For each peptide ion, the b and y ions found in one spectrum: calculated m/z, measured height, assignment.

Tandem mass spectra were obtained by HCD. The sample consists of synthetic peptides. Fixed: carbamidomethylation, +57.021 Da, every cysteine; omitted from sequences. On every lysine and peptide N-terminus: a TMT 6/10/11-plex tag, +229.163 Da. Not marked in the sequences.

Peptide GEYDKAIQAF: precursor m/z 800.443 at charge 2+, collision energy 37
166.086/80 = y1
237.123/20 = y2
287.192/80 = b1
365.182/20 = y3
416.234/200 = b2
526.295/300 = b5^2
561.813/810 = b6^2
579.298/90 = b3
618.355/720 = b7^2
682.385/1000 = b8^2
694.325/870 = b4
717.903/230 = b9^2
906.561/250 = y6
1021.588/40 = y7
1051.582/130 = b5
1122.620/130 = b6
1184.651/60 = y8
1235.704/50 = b7
1313.694/30 = y9

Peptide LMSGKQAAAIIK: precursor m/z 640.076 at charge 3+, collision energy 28
343.254/370 = b1
376.276/450 = y1
474.295/170 = b2
488.307/230 = b5^2
489.360/470 = y2
552.336/490 = b6^2
587.855/810 = b7^2
602.444/380 = y3
623.373/1000 = b8^2
658.892/960 = b9^2
673.481/430 = y4
679.450/80 = y9^2
715.434/790 = b10^2
722.966/280 = y10^2
744.518/280 = y5
771.976/370 = b11^2
788.486/670 = y11^2
815.555/120 = y6
943.614/70 = y7

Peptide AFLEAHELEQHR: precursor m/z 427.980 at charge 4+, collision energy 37
156.593/60 = y2^2
175.119/380 = y1
301.207/760 = b1
312.178/240 = y2
316.826/40 = y7^3
341.685/10 = y5^2
440.236/190 = y3
448.276/1000 = b2
449.753/150 = b6^2
474.736/160 = y7^2
510.254/40 = y8^2
514.274/170 = b7^2
561.360/310 = b3
569.279/180 = y4
570.816/30 = b8^2
574.776/20 = y9^2
631.318/10 = y10^2
635.337/20 = b9^2
682.363/280 = y5
690.402/310 = b4
761.440/290 = b5
811.406/350 = y6
948.465/30 = y7
1019.502/10 = y8